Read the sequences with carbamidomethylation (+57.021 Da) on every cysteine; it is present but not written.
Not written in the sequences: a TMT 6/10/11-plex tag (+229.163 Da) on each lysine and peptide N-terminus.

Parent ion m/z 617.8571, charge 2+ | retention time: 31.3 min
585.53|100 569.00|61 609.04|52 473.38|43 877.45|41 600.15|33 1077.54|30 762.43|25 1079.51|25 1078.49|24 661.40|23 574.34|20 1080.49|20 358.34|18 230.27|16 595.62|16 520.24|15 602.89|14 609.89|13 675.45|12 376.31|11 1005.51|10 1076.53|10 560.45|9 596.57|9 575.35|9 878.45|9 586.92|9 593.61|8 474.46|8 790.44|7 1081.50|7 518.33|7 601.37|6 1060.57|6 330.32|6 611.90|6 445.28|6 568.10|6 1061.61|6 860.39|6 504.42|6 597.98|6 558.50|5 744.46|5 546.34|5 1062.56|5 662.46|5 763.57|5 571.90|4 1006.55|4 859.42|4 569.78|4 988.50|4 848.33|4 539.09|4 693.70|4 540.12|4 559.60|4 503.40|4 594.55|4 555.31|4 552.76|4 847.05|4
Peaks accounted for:
376.31 → y1 +K
473.38 → y2 +P
560.45 → y3 +S
661.40 → y4 +T
790.44 → y5 +E
877.45 → y6 +S
445.28 → b2 +QS
574.34 → b3 +E
675.45 → b4 +T
762.43 → b5 +S
744.46 → b5-H2O
330.32 → a1
546.34 → a3
358.34 → b1 or y1-H2O
609.04 → p-H2O^2
474.46 → y2 iso1
575.35 → b3 iso1
662.46 → y4 iso1
763.57 → b5 iso1
878.45 → y6 iso1
Match: QSETSPK
Estimated confidence: 99%
Chemical formula: C47[13C]8H93N11[15N]2O18 | Calculated mass: 1233.6971 Da | Intensity explained: 37% | Backbone bonds with an ion: 6 of 6 | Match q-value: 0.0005 | Organism: Homo sapiens | Observed mass: 1233.700 Da | Stretches of unproven order: none

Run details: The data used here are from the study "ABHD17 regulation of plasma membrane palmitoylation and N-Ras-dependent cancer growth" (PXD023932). The sample material stems from Homo sapiens. The sample: strain: OCI-AML3; material: cells. Peptides were produced with trypsin as the protease. How were the ions fragmented? By CID. Fragment tolerance: 0.5 m/z.